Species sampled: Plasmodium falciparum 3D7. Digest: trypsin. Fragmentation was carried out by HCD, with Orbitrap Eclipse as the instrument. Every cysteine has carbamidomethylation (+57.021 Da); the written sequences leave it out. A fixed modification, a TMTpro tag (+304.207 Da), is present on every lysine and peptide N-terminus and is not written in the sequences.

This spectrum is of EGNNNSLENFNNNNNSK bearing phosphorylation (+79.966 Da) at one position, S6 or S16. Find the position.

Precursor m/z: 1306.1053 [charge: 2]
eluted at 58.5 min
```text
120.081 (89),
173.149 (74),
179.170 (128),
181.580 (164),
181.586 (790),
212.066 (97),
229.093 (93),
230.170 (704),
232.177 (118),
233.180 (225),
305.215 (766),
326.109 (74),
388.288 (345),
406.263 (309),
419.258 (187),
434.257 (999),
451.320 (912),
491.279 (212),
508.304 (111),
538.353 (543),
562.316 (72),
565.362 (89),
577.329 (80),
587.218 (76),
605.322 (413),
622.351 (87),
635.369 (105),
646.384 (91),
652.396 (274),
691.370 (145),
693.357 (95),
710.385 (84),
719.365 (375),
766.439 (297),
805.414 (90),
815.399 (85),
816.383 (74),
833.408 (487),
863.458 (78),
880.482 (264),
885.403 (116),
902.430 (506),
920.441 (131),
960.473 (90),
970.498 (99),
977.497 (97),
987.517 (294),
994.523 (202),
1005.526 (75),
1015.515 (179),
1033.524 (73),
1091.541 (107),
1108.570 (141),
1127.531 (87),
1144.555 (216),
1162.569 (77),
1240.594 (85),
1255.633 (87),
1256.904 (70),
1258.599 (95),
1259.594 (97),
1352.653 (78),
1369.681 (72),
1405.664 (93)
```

Ion(s) y2 at 538.353, y3 at 652.396 and y4 at 766.439: match for S6, no match for S16. The position is S6, as in EGNNNS[+79.9663]LENFNNNNNSK.

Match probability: 0.99
Labelled peaks:
434.257  b1
451.320  y1
305.215  intact tag
538.353  y2
902.430  b6-98
833.408  b5
605.322  b3
719.365  b4
406.263  a1
766.439  y4
652.396  y3
880.482  y5
1144.555  b8-98
491.279  b2
994.523  y6
1015.515  b7-98
691.370  a4
1108.570  y7
1091.541  y7-17
635.369  y3-17
977.497  y6-17
1259.594  b9-98 M+1
1258.599  b9-98
229.093  internal NN
1405.664  b10-98
805.414  a5
120.081  imm F
1255.633  y8
815.399  b5-18
577.329  a3
1352.653  y9-17
863.458  y5-17
816.383  b5-17
1369.681  y9